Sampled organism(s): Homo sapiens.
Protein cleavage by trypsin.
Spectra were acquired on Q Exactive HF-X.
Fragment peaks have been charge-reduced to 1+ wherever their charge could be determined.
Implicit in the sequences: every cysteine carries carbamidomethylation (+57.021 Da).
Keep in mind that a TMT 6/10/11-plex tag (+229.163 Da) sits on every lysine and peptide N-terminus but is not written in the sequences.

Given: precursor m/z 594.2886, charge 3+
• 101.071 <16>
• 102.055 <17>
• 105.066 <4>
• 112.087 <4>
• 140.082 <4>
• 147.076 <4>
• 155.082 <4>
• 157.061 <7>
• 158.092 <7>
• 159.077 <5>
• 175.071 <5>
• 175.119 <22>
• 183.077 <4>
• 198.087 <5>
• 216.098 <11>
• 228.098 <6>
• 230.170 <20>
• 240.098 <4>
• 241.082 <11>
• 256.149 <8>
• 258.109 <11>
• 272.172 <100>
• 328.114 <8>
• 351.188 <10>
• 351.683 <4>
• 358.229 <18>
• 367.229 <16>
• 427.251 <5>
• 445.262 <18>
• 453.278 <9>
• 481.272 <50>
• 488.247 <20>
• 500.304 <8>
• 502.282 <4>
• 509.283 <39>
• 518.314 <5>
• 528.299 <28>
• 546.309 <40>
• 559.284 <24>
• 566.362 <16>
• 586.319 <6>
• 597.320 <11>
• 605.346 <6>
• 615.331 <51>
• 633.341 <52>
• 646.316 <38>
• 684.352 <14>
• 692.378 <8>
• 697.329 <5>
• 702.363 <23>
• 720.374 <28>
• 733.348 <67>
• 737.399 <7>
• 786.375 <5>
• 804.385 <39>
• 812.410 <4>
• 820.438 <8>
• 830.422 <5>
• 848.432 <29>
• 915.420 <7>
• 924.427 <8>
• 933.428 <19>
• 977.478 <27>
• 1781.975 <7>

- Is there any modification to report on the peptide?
  None.

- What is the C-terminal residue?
  Arginine (R)

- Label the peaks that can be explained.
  {"175.119": "y1+", "272.172": "y2+", "488.247": "y4+", "559.284": "y5+", "646.316": "y6+", "733.348": "y7+", "804.385": "y8+", "933.428": "y9+", "358.229": "b1+", "445.262": "b2+", "546.309": "b3+", "633.341": "b4+", "720.374": "b5+", "848.432": "b6+", "977.478": "b7+", "158.092": "y1-NH3+", "786.375": "y8-H2O+", "915.420": "y9-H2O+", "427.251": "b2-H2O+", "528.299": "b3-H2O+", "615.331": "b4-H2O+", "702.363": "b5-H2O+", "830.422": "b6-H2O+", "518.314": "a3+", "605.346": "a4+", "692.378": "a5+", "820.438": "a6+", "147.076": "internal SS-CO", "157.061": "internal SS-H2O", "159.077": "internal AS", "175.071": "internal SS", "198.087": "internal SQ-H2O", "216.098": "internal SQ", "240.098": "internal QE-H2O", "258.109": "internal QE", "101.071": "immonium Q", "102.055": "immonium E", "112.087": "immonium R-NH3", "230.170": "tag ion"}

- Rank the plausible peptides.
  {"QSTSSQEASSASEPR": 0.99}

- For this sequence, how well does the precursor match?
  A theoretical m/z of 594.2885 puts the error at +0.1 ppm.